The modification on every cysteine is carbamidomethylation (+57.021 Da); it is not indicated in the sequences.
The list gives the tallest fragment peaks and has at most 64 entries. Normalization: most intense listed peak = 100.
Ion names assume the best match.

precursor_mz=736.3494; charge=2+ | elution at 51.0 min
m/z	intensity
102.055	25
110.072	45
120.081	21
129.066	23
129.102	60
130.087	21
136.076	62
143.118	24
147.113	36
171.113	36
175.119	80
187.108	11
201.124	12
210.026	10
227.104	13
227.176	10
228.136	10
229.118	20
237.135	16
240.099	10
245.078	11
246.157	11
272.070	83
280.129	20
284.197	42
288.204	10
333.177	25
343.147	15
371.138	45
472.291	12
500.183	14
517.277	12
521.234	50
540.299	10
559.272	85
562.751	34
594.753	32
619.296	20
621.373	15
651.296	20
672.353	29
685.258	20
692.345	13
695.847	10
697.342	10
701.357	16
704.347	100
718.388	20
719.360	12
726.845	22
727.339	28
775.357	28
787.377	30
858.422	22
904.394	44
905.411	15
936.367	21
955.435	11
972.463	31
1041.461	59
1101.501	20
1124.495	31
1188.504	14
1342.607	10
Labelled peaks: 175.119 [y1 +R]; 517.277 [y4 +NLD]; 775.357 [y6 +EE]; 904.394 [y7 +E]; 1041.461 [y8 +H]; 521.234 [y8²⁺]; 1188.504 [y9 +M[+15.9949]]; 594.753 [y9²⁺]; 651.296 [y10²⁺ +I]; 171.113 [b2 +GL]; 284.197 [b3 +I]; 697.342 [b6 +M[+15.9949]HE]; 955.435 [b8 +EE]; 1124.495 [y9-CH4SO]; 562.751 [y9-CH4SO²⁺]; 619.296 [y10-CH4SO²⁺]; 143.118 [a2]; 704.347 [p-CH4SO²⁺]; 727.339 [p-H2O²⁺]; 102.055 [Imm-E]; 110.072 [Imm-H]
Possible sequences:
1) GLIM[+15.9949]HEEENLDR (99%)
Modifications: oxidation on M4
Molecular formula: C60H98N18O23S
Calculated mass: 1470.6773 Da
Mass error: +4.7 ppm
Backbone bonds with an ion: 7 of 11
Protein's organism: Homo sapiens
Precursor neutral mass: 1470.684 Da

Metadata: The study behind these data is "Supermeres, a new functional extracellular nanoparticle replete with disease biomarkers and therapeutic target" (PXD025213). Sample species: Homo sapiens. Proteins were subjected to digestion with trypsin. Instrument: Q Exactive Plus (fragmentation by HCD).